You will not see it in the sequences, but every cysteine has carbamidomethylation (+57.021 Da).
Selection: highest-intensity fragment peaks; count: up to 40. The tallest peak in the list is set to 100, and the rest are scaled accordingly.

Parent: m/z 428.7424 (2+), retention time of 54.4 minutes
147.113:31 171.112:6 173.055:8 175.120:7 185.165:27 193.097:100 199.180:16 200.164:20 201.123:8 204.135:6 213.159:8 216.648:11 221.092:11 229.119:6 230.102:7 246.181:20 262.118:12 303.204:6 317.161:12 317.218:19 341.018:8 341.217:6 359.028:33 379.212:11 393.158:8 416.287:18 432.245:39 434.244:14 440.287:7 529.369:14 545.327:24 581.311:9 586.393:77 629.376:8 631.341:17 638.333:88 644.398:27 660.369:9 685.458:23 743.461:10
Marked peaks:
ion	m/z
y(1)	147.113
y(2)-NH3	201.123
y(3)	317.218
y(4)	416.287
y(5)	545.327
Top candidate: [Gln->pyro-Glu]-QSLEVVAK
Reliability: probable, 90%
Monoisotopic mass: 855.4702 Da; Error: +0.1 ppm; Explained intensity: 13%; Backbone bonds with an ion: 4 of 7; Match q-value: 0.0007; Species: Bos taurus; Neutral mass: 855.470 Da

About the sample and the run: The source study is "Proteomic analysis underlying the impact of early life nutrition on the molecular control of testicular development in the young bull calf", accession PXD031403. The biological source of the sample is Bos taurus. Conditions of this sample: material: testes parenchyma. Enzymatic digestion was performed using trypsin. Tandem mass spectra were obtained on Q Exactive by means of HCD fragmentation.